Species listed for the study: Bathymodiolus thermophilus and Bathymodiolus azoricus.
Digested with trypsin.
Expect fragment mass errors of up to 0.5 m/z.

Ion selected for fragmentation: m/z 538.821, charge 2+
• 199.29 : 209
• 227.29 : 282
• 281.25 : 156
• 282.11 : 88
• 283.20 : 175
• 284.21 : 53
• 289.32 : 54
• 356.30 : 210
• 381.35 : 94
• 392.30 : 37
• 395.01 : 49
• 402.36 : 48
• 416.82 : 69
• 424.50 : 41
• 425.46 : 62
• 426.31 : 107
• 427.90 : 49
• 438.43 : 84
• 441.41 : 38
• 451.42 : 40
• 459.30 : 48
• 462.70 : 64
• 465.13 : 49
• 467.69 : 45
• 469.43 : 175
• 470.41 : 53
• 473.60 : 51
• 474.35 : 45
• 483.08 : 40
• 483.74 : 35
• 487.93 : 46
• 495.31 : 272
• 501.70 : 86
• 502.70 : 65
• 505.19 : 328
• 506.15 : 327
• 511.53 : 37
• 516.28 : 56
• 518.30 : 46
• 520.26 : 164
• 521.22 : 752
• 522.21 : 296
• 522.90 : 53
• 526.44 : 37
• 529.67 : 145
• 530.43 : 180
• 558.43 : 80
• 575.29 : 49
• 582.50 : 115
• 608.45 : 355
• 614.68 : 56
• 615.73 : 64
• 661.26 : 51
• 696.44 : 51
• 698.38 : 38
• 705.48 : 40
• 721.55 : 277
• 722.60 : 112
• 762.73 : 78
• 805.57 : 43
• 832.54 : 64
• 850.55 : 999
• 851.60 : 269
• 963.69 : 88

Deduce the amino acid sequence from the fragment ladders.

Precursor m/z 538.821, charge 2+, neutral mass 1075.627 Da.

y ladder (C-terminus first), start = water + proton (19.018):
y? 381.35: +362.33 = a gap of unknown composition
y? 495.31: +113.96 = N
y? 608.45: +113.14 = L/I
y? 721.55: +113.10 = L/I
y? 850.55: +129.00 = E
y? 963.69: +113.14 = L/I
Difference between MH+ and the last y ion: 112.94 = L/I

b ions read from the N-terminal end; the starting point is a proton (1.007):
b2 227.29: +226.28 = possibly E + P, or L/I + L/I
b3 356.30: +129.01 = E
b4 469.43: +113.13 = L/I
b5 582.50: +113.07 = L/I
b6 696.44: +113.94 = N
Step from the final b ion to the whole peptide (MH+ - H2O): 362.18 = a gap of unknown composition

Combined: LLELLN[362.33 Da]. These steps give only the mass of each gap. L = Leu or Ile.

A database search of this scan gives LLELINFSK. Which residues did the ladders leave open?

FSK weighs 362.195, for the gap of 362.33.
Its calculated mass is 1075.628 Da, and the precursor gives 1075.627.

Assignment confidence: very high
Peak identities:
- 850.55: y7
- 608.45: y5
- 227.29: b2
- 721.55: y6
- 495.31: y4
- 851.60: y7 iso1
- 356.30: b3
- 199.29: a2
- 469.43: b4
- 582.50: b5
- 722.60: y6 iso1
- 381.35: y3
- 963.69: y8
- 832.54: y7-H2O
- 470.41: b4 iso1
- 696.44: b6
- 451.42: b4-H2O
- 441.41: a4